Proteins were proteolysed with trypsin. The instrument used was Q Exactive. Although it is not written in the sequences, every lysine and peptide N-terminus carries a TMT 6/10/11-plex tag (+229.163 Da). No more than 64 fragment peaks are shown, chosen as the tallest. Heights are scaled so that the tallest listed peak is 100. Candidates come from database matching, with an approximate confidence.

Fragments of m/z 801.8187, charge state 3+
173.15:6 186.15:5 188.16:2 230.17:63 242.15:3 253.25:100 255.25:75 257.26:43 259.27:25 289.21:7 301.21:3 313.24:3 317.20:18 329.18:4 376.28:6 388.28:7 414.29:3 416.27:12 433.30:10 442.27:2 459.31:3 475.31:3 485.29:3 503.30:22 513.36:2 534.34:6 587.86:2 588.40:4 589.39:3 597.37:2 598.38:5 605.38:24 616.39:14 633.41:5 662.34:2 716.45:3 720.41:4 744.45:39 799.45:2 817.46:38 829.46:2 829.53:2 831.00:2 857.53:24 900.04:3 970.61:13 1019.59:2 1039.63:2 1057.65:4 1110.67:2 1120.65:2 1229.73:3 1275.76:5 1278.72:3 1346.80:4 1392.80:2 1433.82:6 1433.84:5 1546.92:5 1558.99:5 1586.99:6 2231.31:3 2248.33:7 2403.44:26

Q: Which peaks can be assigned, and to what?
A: 376.28 is y1, 433.30 is y2, 534.34 is y3, 605.38 is y4, 720.41 is y5, 817.46 is y6, 587.86 is y7^2, 1275.76 is y8, 1346.80 is y9, 1433.84 is y10, 1546.92 is y11, 317.20 is b1, 416.27 is b2, 503.30 is b3, 616.39 is b4, 744.45 is b5, 857.53 is b6, 970.61 is b7, 1057.65 is b8, 1229.73 is b10, 1586.99 is b11, 900.04 is b13^2, 799.45 is y6-H2O, 485.29 is b3-H2O, 598.38 is b4-H2O, 1039.63 is b8-H2O, 1110.67 is b9-H2O, 289.21 is a1, 388.28 is a2, 475.31 is a3, 588.40 is a4, 716.45 is a5, 829.53 is a6, 1558.99 is a11, 2403.44 is p, 242.15 is internal LQ, 329.18 is internal SLQ, 442.27 is internal SLQL, 459.31 is internal TK, 230.17 is intact tag

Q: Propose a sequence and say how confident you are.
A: SVSLQLISATKPDATGK
Confidence: secure
Lower-ranked matches: none

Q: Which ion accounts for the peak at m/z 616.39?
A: m/z 616.39 corresponds to b4, i.e. the first 4 residues (SVSL), charge 1+.

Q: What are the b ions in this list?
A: b1, b2, b3, b4, b5, b6, b7, b8, b10, b11 and b13.